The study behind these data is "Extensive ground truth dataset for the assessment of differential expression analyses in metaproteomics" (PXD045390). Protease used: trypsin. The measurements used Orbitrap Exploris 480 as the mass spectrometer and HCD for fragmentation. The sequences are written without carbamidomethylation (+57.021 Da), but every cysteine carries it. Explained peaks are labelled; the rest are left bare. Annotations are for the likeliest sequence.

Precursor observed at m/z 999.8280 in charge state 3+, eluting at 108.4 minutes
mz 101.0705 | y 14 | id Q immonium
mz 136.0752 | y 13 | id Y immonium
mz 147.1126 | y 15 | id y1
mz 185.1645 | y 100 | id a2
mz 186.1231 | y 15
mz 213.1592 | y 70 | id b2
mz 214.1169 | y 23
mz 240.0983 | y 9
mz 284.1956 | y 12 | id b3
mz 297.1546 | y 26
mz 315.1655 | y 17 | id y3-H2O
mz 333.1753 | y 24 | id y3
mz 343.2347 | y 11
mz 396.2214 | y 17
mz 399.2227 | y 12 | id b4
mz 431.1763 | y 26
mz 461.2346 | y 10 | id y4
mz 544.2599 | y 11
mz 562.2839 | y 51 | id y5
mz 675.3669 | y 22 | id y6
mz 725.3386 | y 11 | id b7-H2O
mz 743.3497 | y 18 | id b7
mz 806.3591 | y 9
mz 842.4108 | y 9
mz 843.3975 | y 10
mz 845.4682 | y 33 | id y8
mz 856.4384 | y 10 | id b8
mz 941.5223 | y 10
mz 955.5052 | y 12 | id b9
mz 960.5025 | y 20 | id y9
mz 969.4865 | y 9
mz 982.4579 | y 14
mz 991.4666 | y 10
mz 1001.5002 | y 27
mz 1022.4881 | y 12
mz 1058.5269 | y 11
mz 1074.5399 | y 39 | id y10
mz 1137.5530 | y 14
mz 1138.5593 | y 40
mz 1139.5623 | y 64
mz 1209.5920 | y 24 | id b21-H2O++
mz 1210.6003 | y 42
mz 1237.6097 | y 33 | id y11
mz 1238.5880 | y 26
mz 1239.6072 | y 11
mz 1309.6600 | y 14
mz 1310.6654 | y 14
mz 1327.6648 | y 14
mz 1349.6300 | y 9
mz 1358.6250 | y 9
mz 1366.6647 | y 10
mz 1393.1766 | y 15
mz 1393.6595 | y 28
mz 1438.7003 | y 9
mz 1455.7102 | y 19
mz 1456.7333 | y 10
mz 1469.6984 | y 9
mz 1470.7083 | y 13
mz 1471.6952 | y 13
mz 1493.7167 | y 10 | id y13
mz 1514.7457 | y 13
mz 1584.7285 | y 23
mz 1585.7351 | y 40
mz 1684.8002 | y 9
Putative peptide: IVADTENLVKEYEQQYNDGLITQGEK - 99%
Modifications: none
Chemical formula: C130H205N33O48
Precursor error: +0.2 ppm
Matched intensity: 44%
Bonds covered: 16 of 25
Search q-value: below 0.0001
Order not shown by the fragments: I1-V2, T5-N7, K10-E13, G19-L20, G24-E25